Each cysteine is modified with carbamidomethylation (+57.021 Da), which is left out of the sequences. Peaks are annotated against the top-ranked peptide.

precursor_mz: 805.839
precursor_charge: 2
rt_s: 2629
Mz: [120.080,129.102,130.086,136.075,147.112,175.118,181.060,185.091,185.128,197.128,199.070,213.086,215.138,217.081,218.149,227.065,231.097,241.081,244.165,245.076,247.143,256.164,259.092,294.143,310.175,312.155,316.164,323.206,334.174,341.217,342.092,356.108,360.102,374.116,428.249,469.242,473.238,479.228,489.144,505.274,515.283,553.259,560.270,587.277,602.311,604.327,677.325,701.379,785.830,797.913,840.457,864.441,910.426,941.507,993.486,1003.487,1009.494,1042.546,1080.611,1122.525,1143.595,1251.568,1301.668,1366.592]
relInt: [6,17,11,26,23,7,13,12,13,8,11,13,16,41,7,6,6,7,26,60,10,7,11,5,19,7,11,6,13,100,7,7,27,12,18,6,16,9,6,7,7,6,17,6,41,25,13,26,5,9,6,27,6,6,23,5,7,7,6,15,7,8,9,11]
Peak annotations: 341.217: y3+, 245.076: b2+, 602.311: y6+, 217.081: a2+, 360.102: b3+, 864.441: y8+, 701.379: y7+, 244.165: y2+, 136.075: imm. Y, 993.486: y9+, 147.112: y1+, 428.249: y4+, 129.102: y1-H2O+, 1122.525: y10+, 185.091: int SP, 374.116: int EDE, 130.086: y1-NH3+, 1366.592: y12+, 259.092: int EE, 1251.568: y11+, 356.108: int EDE-H2O, 342.092: b3-H2O+, 241.081: int EE-H2O, 515.283: y5+, 227.065: b2-H2O+, 489.144: b4+, 553.259: y10-NH3++, 323.206: y3-H2O+, 231.097: int EE-CO
What it could be:
#1 DEDEEEYVSSSPPK	0.99
Mods: none
Chemical formula: C67H99N15O31
Organism: Sparus aurata
Stretches of unproven order: D1-E2

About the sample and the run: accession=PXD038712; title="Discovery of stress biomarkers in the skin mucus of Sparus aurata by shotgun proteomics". Material from Sparus aurata was analysed. Recorded for this sample: material: skin mucus; treatment: hypoxia. Proteins were proteolysed with trypsin. These spectra were measured on Q Exactive.